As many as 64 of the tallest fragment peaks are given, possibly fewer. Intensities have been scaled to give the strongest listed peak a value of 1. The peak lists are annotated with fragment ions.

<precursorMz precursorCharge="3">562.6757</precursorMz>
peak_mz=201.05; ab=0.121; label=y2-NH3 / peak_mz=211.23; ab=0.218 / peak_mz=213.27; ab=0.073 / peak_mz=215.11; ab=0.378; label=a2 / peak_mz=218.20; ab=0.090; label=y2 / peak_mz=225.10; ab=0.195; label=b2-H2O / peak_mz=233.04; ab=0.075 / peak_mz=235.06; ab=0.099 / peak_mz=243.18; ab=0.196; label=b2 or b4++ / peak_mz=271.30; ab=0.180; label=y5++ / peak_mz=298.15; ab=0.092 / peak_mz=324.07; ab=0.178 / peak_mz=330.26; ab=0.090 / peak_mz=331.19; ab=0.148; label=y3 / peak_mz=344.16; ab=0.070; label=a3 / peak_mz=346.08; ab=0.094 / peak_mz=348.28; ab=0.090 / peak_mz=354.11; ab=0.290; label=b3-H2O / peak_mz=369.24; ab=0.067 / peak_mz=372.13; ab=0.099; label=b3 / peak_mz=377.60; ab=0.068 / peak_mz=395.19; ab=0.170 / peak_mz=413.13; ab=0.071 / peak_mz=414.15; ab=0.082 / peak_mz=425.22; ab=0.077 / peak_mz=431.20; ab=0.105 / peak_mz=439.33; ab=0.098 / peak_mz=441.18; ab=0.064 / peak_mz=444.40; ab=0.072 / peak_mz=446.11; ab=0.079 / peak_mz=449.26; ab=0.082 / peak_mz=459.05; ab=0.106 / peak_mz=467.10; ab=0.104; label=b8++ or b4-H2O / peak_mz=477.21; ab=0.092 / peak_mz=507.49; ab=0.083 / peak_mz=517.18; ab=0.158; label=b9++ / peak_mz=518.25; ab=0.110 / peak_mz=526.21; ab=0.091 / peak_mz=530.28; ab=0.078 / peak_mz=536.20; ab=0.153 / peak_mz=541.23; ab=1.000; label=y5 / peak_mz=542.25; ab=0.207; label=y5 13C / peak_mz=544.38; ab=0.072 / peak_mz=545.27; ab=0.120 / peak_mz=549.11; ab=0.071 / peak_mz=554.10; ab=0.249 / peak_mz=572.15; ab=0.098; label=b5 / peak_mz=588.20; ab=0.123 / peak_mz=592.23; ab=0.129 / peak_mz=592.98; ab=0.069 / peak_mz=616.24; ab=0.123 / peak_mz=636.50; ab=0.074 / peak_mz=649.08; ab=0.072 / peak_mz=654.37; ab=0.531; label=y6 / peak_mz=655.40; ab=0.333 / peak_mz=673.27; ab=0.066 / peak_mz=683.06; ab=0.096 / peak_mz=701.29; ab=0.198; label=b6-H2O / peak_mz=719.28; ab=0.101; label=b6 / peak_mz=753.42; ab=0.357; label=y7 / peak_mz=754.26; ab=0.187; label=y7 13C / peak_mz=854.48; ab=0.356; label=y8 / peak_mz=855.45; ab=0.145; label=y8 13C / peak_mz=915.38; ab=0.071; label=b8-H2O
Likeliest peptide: EIELSFLTVLPLIAK (prob. 99%)
Molecular formula: C81H136N16O22 | Monoisotopic mass: 1685.0015 Da | Error: +2.2 ppm | Intensity explained: 55% | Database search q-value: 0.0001 | Species: Bacillus subtilis | Neutral mass: 1685.005 Da | Residues the ladder does not order: E1-E3, L4-S5, P11-L12, A14-K15

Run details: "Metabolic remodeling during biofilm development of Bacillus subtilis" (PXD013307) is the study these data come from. The sample was taken from Bacillus subtilis subsp. subtilis NCIB 3610 = ATCC 6051 = DSM 10. The sample: strain: NCIB 3610; material: pellicle biofilm cells; time: 28 h. Proteolysis: trypsin. The experiment used HCD for fragmentation. Fragments were measured at unit resolution, so match them within 0.5 m/z.